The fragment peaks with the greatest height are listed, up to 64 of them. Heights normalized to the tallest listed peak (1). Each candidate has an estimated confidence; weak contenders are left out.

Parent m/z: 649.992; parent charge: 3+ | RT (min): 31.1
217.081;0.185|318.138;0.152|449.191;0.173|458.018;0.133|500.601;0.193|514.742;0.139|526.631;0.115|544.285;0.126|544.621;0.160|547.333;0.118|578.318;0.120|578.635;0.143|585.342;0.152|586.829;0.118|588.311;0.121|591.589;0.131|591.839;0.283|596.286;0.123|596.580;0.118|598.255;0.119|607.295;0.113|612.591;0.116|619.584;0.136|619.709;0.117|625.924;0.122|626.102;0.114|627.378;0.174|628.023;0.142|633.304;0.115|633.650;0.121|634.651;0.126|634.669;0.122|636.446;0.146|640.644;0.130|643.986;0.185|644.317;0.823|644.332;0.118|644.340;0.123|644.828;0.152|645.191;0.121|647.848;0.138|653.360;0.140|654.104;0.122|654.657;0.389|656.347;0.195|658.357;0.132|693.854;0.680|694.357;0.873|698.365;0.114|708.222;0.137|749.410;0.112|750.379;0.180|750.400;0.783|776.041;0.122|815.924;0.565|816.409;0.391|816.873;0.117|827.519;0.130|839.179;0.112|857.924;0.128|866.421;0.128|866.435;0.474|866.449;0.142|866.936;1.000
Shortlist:
  SETMLVVHMPRFRTED: 90%
Modifications: none
Monoisotopic mass: 1946.9343 Da
Explained intensity: 36%
Cleavages seen: 6 of 15
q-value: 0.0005
From protein: Antithrombin-III (Serpinc1, P32261)
Location: 345-360
Precursor neutral mass: 1946.954 Da
Peak annotations: y10^2 644.317 | y11^2 693.854 | y12^2 750.400 | y13^2 815.924 | y14^2 866.435 | b2 217.081 | b9^2 514.742 | y14-NH3^2 857.924 | parent-H2O^3 643.986 | y11^2 13C 694.357

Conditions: The analysed material came from Mus musculus. Recorded for this sample: material: liver; extract: endogenous peptide extract. No protease step here; the peptides were measured undigested. Measured on timsTOF HT.